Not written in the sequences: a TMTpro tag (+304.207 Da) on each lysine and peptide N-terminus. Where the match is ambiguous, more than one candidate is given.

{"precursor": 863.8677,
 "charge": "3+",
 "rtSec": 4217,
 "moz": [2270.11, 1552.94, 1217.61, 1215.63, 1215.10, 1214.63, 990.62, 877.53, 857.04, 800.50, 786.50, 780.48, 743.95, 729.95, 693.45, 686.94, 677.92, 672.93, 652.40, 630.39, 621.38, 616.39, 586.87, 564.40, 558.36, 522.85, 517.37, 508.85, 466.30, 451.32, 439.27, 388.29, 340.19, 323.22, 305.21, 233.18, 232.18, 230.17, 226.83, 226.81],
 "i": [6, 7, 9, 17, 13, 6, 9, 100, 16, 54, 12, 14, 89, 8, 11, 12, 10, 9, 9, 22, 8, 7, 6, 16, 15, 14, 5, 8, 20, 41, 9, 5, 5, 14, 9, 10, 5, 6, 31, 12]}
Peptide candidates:
- KGHIAGSINLLPSEIK (confidence 99%)
Modifications: only the fixed ones
Molecular formula: C99[13C]21H204N24[15N]6O31
Precursor mass error: -0.9 ppm
Bonds covered: 13 of 15
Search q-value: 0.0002
Order not shown by the fragments: K1-H3
Interpreted peaks:
ion	m/z
tag ion	305.21
y5^2	439.27
y1	451.32
b3^2	466.30
b4^2	522.85
b5^2	558.36
y2	564.40
b6^2	586.87
b7-H2O^2	621.38
b7^2	630.39
b8-H2O^2	677.92
b8^2	686.94
y3	693.45
b9^2	743.95
y4	780.48
b10^2	800.50
b11^2	857.04
y5	877.53
y6	990.62

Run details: Digest: trypsin. Which instrument? Orbitrap Fusion Lumos.